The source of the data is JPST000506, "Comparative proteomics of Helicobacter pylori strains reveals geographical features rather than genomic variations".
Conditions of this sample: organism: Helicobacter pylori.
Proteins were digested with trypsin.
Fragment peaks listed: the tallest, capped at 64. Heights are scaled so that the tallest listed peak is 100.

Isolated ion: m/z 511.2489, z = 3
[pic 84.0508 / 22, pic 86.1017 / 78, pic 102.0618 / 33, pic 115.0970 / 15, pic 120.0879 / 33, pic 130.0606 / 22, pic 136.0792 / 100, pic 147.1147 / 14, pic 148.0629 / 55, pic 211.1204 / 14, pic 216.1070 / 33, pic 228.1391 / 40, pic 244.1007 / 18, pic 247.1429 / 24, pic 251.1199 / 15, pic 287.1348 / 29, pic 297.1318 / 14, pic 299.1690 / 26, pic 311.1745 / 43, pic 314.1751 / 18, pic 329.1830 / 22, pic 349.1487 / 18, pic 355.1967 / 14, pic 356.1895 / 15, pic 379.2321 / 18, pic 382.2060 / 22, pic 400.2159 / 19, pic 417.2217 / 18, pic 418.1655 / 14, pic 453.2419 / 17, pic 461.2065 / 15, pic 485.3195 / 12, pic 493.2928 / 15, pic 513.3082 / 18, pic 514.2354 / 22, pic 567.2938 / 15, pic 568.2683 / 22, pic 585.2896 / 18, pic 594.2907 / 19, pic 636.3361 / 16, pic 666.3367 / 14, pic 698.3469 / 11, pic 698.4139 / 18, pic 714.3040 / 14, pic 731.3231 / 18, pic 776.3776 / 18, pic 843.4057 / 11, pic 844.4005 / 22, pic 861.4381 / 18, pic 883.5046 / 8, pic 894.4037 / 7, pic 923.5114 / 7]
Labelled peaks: 148.0629 is y1 +E | 228.1391 is b2 +IN | 329.1830 is b3 +T | 400.2159 is b4 +A | 513.3082 is b5 +I | 698.4139 is b7 +NA | 861.4381 is b8 +Y | 311.1745 is b3-H2O | 382.2060 is b4-H2O | 843.4057 is b8-H2O | 844.4005 is b8-NH3 | 287.1348 is internal NTA | 299.1690 is internal AIN | 349.1487 is internal NAY | 136.0792 is immonium Y
Peptide: INTAINAYYSSSVE
Probability correct: 0.90
Mods: none | Explained intensity: 40% | Bond coverage: 7 of 13 | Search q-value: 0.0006 | From protein: Large ribosomal subunit protein uL29 (rpmC, Q9ZJS1) | Measured neutral mass: 1530.725 Da